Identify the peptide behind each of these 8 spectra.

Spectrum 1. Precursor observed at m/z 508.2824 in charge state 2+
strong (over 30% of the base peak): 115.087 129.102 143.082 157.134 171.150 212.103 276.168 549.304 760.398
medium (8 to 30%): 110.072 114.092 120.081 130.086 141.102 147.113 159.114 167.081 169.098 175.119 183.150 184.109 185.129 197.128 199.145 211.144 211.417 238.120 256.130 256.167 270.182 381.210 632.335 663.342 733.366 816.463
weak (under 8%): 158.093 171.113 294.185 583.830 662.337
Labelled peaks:
| m/z | ion |
|---|---|
| 115.087 | a2 |
| 120.081 | Imm-F |
| 129.102 | y1-H2O |
| 130.086 | y1-NH3 |
| 141.102 | PA-CO internal |
| 143.082 | b2 |
| 147.113 | y1 |
| 157.134 | AL-CO internal |
| 169.098 | PA internal |
| 183.150 | LP-CO internal |
| 184.109 | PN-CO internal |
| 185.129 | AL internal |
| 211.144 | LP internal |
| 212.103 | PN internal |
| 238.120 | PAS-H2O internal |
| 256.130 | PAS internal |
| 256.167 | b3 |
| 294.185 | y2 |
| 381.210 | y3 |
| 549.304 | y5 |
| 663.342 | y6 |
| 760.398 | y7 |
Leading candidate: AALPNPASFK
Confidence in the match: firm, 99%
Lower-ranked matches: n/a
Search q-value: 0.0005
Protein match: DUF2880 domain-containing protein (H16_B0930, Q0K2Q3)
Species: Cupriavidus necator

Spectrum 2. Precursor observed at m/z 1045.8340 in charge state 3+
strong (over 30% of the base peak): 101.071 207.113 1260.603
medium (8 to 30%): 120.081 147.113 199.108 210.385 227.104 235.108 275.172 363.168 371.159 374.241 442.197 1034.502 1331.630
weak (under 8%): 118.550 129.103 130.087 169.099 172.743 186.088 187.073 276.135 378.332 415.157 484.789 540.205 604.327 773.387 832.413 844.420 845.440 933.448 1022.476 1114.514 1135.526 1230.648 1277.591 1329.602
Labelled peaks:
| m/z | ion |
|---|---|
| 101.071 | Imm-Q |
| 120.081 | Imm-F |
| 129.103 | y1-H2O |
| 130.087 | y1-NH3 |
| 147.113 | y1 |
| 169.099 | AP internal |
| 186.088 | AN internal |
| 199.108 | PE-CO internal |
| 207.113 | a2 |
| 227.104 | PE internal |
| 235.108 | b2 |
| 275.172 | y3 |
| 276.135 | FQ internal |
| 363.168 | b3 |
| 374.241 | y4 |
| 415.157 | NNAD internal |
| 604.327 | y6 |
| 832.413 | y8 |
| 933.448 | y9 |
| 1022.476 | b10 |
| 1034.502 | y10 |
| 1135.526 | b11 |
| 1260.603 | y12 |
| 1277.591 | b13 |
| 1331.630 | y13 |
Leading candidate: SFQPSGEAFALAANNADLAPETTNNTEVGAK
Confidence in the match: good, 90%
Lower-ranked matches: n/a
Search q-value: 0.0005

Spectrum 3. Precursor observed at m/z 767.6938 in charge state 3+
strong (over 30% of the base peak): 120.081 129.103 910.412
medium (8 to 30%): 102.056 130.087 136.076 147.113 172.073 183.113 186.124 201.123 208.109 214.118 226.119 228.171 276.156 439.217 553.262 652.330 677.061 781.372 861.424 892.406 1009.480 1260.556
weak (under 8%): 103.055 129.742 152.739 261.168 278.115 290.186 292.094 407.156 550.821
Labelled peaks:
| m/z | ion |
|---|---|
| 102.056 | Imm-E |
| 120.081 | Imm-F |
| 129.103 | y1-H2O |
| 130.087 | y1-NH3 |
| 136.076 | Imm-Y |
| 147.113 | y1 |
| 172.073 | NG internal |
| 186.124 | NV-CO internal |
| 214.118 | NV internal |
| 228.171 | b2 |
| 276.156 | y2 |
| 278.115 | NY internal |
| 407.156 | NYE internal |
| 439.217 | y3 |
| 553.262 | y4 |
| 652.330 | y5 |
| 781.372 | y6 |
| 892.406 | y7-H2O |
| 910.412 | y7 |
| 1009.480 | y8 |
Leading candidate: VKDGPFTDFNGNVEEVNYEK
Confidence in the match: good, 90%
Lower-ranked matches: n/a
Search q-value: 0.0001
Protein match: Transcription termination/antitermination protein NusG (nusG, Q0K601)
Species: Cupriavidus necator

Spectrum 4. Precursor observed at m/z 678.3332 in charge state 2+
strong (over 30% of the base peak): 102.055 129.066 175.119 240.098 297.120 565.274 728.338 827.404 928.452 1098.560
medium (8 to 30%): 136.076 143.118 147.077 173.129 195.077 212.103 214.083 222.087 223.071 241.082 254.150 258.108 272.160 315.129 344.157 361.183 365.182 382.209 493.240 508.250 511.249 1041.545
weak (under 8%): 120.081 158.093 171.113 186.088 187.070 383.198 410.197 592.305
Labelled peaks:
| m/z | ion |
|---|---|
| 102.055 | a1 |
| 120.081 | Imm-F |
| 136.076 | Imm-Y |
| 143.118 | GL-CO internal |
| 158.093 | y1-NH3 |
| 171.113 | GL internal |
| 175.119 | y1 |
| 186.088 | QG internal |
| 187.070 | GE internal |
| 240.098 | b2-H2O |
| 241.082 | b2-NH3 |
| 254.150 | GLT-H2O internal |
| 258.108 | b2 |
| 272.160 | GLT internal |
| 297.120 | b3-H2O |
| 315.129 | b3 |
| 344.157 | y3-NH3 |
| 361.183 | y3 |
| 508.250 | y4 |
| 511.249 | b5-H2O |
| 565.274 | y5 |
| 728.338 | y6 |
| 827.404 | y7 |
| 928.452 | y8 |
| 1041.545 | y9 |
| 1098.560 | y10 |
Leading candidate: EQGLTVYGFGER
Confidence in the match: firm, 99%
Lower-ranked matches: n/a
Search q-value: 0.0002
Protein match: NYN domain-containing protein (H16_A3546, Q0K5W6)
Species: Cupriavidus necator

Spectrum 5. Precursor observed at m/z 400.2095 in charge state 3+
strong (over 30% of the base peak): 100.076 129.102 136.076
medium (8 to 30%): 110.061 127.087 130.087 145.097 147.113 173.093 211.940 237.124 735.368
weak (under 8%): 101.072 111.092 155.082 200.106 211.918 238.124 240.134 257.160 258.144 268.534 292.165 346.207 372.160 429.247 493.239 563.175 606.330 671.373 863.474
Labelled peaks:
| m/z | ion |
|---|---|
| 101.072 | Imm-Q |
| 129.102 | y1-H2O |
| 130.087 | y1-NH3 |
| 136.076 | Imm-Y |
| 145.097 | a2 |
| 147.113 | y1 |
| 155.082 | b2-H2O |
| 173.093 | b2 |
| 257.160 | y2-H2O |
| 258.144 | y2-NH3 |
| 346.207 | y3 |
| 429.247 | y4-CH4SO |
| 493.239 | y4 |
| 606.330 | y5 |
| 671.373 | y6-CH4SO |
| 735.368 | y6 |
| 863.474 | y7 |
Leading candidate: ATYKELM(+15.99)AQK
Confidence in the match: firm, 99%
Lower-ranked matches: n/a
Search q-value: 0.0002
Protein match: H-NS histone family protein (PHG180, Q7WXF4)
Species: Cupriavidus necator

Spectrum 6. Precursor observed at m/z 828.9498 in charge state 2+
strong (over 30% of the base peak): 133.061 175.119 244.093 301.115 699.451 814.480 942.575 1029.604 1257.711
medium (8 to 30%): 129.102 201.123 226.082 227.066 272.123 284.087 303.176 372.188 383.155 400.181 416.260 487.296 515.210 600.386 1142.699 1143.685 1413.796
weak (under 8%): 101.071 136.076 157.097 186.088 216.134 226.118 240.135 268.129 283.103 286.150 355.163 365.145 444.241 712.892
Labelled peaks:
| m/z | ion |
|---|---|
| 101.071 | Imm-Q |
| 129.102 | GV-CO internal |
| 157.097 | GV internal |
| 175.119 | y1 |
| 186.088 | QG internal |
| 201.123 | LS internal |
| 216.134 | SK internal |
| 226.082 | b2-H2O |
| 227.066 | b2-NH3 |
| 244.093 | b2 |
| 272.123 | GVD internal |
| 283.103 | b3-H2O |
| 284.087 | b3-NH3 |
| 286.150 | y2-NH3 |
| 301.115 | b3 |
| 303.176 | y2 |
| 372.188 | a4 |
| 383.155 | b4-NH3 |
| 400.181 | b4 |
| 416.260 | y3 |
| 487.296 | y4 |
| 515.210 | b5 |
| 600.386 | y5 |
| 699.451 | y6 |
| 814.480 | y7 |
| 942.575 | y8 |
| 1029.604 | y9 |
| 1142.699 | y10 |
| 1257.711 | y11 |
| 1413.796 | y13 |
Leading candidate: DQGVDLSKDVLALQR
Confidence in the match: firm, 99%
Lower-ranked matches: n/a
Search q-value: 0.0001
Protein match: Chaperone protein DnaK (dnaK, Q0K757)
Species: Cupriavidus necator

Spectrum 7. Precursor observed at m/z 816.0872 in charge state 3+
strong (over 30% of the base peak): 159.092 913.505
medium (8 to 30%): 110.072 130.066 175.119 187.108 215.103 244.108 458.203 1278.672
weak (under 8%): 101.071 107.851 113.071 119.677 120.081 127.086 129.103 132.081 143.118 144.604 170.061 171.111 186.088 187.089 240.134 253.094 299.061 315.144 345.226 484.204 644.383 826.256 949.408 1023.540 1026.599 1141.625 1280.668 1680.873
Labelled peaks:
| m/z | ion |
|---|---|
| 101.071 | Imm-Q |
| 110.072 | Imm-H |
| 143.118 | VA-CO internal |
| 159.092 | Imm-W |
| 171.111 | VA internal |
| 175.119 | y1 |
| 186.088 | GQ internal |
| 187.108 | a2 |
| 215.103 | b2 |
| 244.108 | WG internal |
| 253.094 | HD internal |
| 315.144 | WGA internal |
| 345.226 | y3 |
| 458.203 | b4 |
| 644.383 | y6 |
| 913.505 | y9 |
| 1023.540 | y21++ |
| 1026.599 | y10 |
| 1141.625 | y11 |
| 1278.672 | y12 |
Leading candidate: DVWGAGQGVGQIHDIPTAGEIVAR
Confidence in the match: good, 90%
Lower-ranked matches: n/a
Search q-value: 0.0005
Protein match: Nitronate monooxygenase (nppD, Q0KEX7)
Species: Cupriavidus necator

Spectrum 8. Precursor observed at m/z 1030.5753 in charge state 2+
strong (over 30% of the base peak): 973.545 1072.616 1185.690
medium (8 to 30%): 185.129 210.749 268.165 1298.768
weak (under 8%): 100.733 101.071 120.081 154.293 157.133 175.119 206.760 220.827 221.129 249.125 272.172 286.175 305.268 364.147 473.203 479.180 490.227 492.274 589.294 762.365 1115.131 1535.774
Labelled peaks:
| m/z | ion |
|---|---|
| 120.081 | Imm-F |
| 157.133 | a2 |
| 175.119 | y1 |
| 185.129 | b2 |
| 221.129 | TF-CO internal |
| 249.125 | TF internal |
| 268.165 | b3-H2O |
| 272.172 | y2 |
| 286.175 | b3 |
| 364.147 | TFD internal |
| 479.180 | TFDD internal |
| 490.227 | PAYSA internal |
| 589.294 | PAYSAV internal |
| 762.365 | b7 |
| 973.545 | y9 |
| 1072.616 | y10 |
| 1185.690 | y11 |
| 1298.768 | y12 |
Leading candidate: ALTFDDVLLVPAYSAVLPR
Confidence in the match: good, 90%
Lower-ranked matches: n/a
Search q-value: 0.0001
Protein match: Inosine-5'-monophosphate dehydrogenase (guaB, Q0KA41)
Species: Cupriavidus necator

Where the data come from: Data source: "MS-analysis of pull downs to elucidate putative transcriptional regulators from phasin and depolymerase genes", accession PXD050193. Sample organism: Cupriavidus necator H16. Promoter pull-down assays with crude protein extracts of a Ralstonia eutropha (Cupriavidus necator) H16-derived PHA copolymer-producing strain were used to find putative transcriptional regulators of the phasin gene phaP1 and the depolymerase genes phaZ3 and phaZ5. Extracts came from the growth phase (24 h, basal PHA) and the PHA-accumulation phase (72 h) on canola oil. Protein digestion was performed with trypsin. Measured on Q Exactive HF. Peaks come from MaxQuant's processed lists, in which most multiply charged fragments are given as 1+.